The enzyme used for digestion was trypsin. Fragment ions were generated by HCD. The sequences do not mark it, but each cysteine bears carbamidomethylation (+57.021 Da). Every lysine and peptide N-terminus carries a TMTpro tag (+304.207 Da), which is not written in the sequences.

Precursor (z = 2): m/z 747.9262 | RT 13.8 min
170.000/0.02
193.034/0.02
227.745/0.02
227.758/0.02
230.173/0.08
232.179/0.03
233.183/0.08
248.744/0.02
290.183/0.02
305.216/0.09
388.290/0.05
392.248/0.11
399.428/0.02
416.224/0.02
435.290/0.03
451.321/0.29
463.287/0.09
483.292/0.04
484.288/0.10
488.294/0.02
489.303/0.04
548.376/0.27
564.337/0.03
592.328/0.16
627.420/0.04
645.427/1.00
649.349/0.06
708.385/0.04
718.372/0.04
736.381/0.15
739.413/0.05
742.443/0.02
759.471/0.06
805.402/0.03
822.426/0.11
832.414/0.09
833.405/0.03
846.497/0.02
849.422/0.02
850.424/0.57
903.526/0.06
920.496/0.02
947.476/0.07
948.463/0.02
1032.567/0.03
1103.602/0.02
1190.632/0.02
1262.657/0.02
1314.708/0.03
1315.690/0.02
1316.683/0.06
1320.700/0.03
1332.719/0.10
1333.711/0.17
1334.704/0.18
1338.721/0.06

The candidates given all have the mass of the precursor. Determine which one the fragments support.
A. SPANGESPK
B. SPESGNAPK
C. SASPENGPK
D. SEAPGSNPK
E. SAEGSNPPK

E, namely SAEGSNPPK. Matching the b and y ions to the spectrum gives 6 for A, 6 for B, 7 for C, 7 for D and 15 for E.

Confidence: near certain, 99%
Marked peaks: intact tag at 305.22; b1 at 392.25; a2 at 435.29; y1 at 451.32; b2 at 463.29; y2 at 548.38; a3 at 564.34; b3 at 592.33; y3-18 at 627.42; y3 at 645.43; b4 at 649.35; a5 at 708.39; b5-18 at 718.37; b5 at 736.38; parent-17(2+) at 739.41; y4-17 at 742.44; y4 at 759.47; a6 at 822.43; b6-18 at 832.41; b6-17 at 833.41; y5 at 846.50; b6 at 850.42; y6 at 903.53; b7 at 947.48; y7 at 1032.57; y8 at 1103.60